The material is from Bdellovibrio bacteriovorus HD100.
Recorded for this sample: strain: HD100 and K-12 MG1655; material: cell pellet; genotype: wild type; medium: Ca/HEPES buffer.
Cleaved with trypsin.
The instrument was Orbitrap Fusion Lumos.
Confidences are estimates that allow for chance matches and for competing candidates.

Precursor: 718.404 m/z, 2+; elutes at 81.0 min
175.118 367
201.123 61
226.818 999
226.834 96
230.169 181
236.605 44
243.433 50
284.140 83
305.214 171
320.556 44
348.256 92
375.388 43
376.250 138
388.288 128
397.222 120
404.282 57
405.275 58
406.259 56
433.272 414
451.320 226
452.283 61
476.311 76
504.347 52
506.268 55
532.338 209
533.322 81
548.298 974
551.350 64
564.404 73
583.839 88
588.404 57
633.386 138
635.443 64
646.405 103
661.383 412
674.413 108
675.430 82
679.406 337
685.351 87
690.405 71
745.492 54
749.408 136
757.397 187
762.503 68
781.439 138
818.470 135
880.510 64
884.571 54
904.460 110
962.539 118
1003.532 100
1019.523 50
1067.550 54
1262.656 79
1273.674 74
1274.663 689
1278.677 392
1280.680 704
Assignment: (+304.21)-QVFPWIADR (0.98)
Modifications: a TMTpro tag on the N-terminus; Formula: C62[13C]7H103N15[15N]2O16; Monoisotopic mass: 1434.7944 Da; Bonds covered: 5 of 8; Source protein: Uncharacterized protein (Bd2781, Q6MJJ6); Location: 377-385; Precursor neutral mass: 1434.793 Da; Order not fixed by the main ion series: P4-W5, I6-D8
Ions assigned: 175.118 is y1 | 305.214 is intact tag | 405.275 is a1 | 433.272 is b1 | 504.347 is a2 | 532.338 is b2 | 679.406 is b3 | 757.397 is y6 | 904.460 is y7 | 962.539 is b5 | 1003.532 is y8